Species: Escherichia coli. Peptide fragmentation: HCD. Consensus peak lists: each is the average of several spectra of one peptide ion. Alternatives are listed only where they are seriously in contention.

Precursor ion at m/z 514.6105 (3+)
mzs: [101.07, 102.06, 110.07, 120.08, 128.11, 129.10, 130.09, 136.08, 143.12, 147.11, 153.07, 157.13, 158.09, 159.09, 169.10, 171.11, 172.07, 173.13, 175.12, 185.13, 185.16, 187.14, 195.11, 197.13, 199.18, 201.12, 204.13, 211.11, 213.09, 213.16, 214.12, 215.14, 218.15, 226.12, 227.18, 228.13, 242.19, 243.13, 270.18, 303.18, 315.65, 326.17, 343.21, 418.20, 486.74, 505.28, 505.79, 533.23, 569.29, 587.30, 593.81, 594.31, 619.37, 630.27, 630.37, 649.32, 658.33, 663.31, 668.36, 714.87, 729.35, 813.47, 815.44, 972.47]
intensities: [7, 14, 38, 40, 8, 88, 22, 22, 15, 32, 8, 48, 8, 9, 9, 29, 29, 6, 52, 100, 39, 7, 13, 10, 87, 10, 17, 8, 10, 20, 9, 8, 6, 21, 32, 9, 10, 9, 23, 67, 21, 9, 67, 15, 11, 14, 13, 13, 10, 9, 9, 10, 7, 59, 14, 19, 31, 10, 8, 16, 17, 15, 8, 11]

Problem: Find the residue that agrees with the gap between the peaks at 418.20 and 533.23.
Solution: The gap comes to 115.03. The residue that fits is aspartate (D), residue mass 115.03.

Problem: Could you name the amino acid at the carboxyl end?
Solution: R (arginine).

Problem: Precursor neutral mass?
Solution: Result 1540.810 Da; calc: (m/z − 1.00728) × 3.

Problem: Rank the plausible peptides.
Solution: LLETLKDVPDDQR
Match confidence: very strong, 99%

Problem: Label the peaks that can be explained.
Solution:
175.12: y(1)+
303.18: y(2)+
418.20: y(3)+
533.23: y(4)+
315.65: y(5)++
729.35: y(6)+
972.47: y(8)+
486.74: y(8)++
593.81: y(10)++
658.33: y(11)++
714.87: y(12)++
227.18: b(2)+
813.47: b(7)+
158.09: y(1)-NH3+
649.32: y(11)-H2O++
199.18: a(2)+
101.07: Q immonium
102.06: E immonium
594.31: y(10)++ iso1

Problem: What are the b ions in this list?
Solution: b2 and b7.

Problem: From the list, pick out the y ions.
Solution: y1, y2, y3, y4, y5, y6, y8, y10, y11 and y12.

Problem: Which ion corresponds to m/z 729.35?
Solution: m/z 729.35 is assigned as y(6)+, that is, the last 6 residues (VPDDQR), charge 1+.